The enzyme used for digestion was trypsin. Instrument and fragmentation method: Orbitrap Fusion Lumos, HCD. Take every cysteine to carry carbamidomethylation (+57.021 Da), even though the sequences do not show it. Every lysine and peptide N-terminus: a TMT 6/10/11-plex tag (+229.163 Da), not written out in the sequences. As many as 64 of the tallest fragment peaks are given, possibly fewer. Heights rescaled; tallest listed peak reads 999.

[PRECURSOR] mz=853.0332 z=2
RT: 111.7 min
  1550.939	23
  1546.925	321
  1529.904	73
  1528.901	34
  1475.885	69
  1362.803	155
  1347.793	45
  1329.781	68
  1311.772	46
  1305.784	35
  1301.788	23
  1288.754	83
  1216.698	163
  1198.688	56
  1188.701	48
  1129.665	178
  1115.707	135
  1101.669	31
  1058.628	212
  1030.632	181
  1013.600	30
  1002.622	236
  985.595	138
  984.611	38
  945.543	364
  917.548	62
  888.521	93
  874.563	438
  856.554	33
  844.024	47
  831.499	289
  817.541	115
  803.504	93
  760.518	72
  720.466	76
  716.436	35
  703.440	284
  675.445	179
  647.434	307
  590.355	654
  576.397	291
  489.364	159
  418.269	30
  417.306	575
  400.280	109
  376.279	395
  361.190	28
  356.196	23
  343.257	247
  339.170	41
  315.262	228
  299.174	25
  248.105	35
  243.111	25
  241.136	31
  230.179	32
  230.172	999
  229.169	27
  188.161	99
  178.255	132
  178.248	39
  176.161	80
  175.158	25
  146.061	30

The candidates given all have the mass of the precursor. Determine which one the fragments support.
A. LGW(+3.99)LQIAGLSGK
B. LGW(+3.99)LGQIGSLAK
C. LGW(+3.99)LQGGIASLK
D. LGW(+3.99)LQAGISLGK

C

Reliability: very likely, 90%
Assigned peaks:
230.172 whole tag
590.355 b3
874.563 y7
376.279 y1
945.543 b7
647.434 y4
576.397 y3
831.499 b5
703.440 b4
343.257 b1
1002.622 y8
315.262 a1
1058.628 b8
1030.632 a8
675.445 a4
1129.665 b9
1216.698 b10
489.364 y2
1362.803 y11
985.595 y8-NH3
1115.707 y9
817.541 y6
400.280 b2
803.504 a5
888.521 b6
1288.754 y10-NH3
760.518 y5
1329.781 b11
917.548 a7
1198.688 b10-H2O
1188.701 a10
844.024 parent-H2O²⁺
1311.772 b11-H2O
984.611 y8-H2O
248.105 GW(+3.99) internal
1305.784 y10
856.554 y7-H2O
1101.669 a9
361.190 GW(+3.99)L internal
243.111 QGG internal
299.174 LQG internal
356.196 LQGG internal
1301.788 a11